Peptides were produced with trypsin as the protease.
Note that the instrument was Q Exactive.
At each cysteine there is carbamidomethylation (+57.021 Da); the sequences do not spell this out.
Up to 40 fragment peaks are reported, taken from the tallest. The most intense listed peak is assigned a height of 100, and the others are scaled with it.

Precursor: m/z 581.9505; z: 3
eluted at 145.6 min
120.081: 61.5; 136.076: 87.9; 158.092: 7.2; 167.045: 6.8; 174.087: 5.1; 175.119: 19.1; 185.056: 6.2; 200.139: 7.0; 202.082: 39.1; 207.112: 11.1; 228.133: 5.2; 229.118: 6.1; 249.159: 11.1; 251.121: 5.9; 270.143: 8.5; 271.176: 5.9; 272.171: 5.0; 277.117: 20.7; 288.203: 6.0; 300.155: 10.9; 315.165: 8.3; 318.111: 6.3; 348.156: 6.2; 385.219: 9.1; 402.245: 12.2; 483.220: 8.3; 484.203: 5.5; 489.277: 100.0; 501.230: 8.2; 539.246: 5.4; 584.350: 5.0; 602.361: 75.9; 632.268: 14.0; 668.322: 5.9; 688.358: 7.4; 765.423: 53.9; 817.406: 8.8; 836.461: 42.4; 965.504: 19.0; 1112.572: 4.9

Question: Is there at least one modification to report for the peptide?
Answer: None.

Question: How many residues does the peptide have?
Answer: Peptide length = 15 residues.

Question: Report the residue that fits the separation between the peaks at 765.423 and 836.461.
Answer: The observed gap, 71.038, agrees with the residue mass of alanine (A), 71.037.

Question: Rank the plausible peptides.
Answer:
  SNIDAMFEAYISNLR (confident)

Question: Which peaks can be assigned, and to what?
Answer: y4 = 489.277, immonium Y = 136.076, y5 = 602.361, immonium F = 120.081, y6 = 765.423, y7 = 836.461, b2 = 202.082, FE internal = 277.117, y1 = 175.119, y8 = 965.504, b6 = 632.268, y3 = 402.245, IDA internal = 300.155, y3-NH3 = 385.219, b5-H2O = 483.220, b3 = 315.165, b5 = 501.230, y1-NH3 = 158.092, NI-CO internal = 200.139, DAM internal = 318.111, b2-NH3 = 185.056, FEA internal = 348.156, ID internal = 229.118, y2 = 288.203, y2-NH3 = 271.176, b5-NH3 = 484.203, NI internal = 228.133, a2 = 174.087, y5-H2O = 584.350, y9 = 1112.572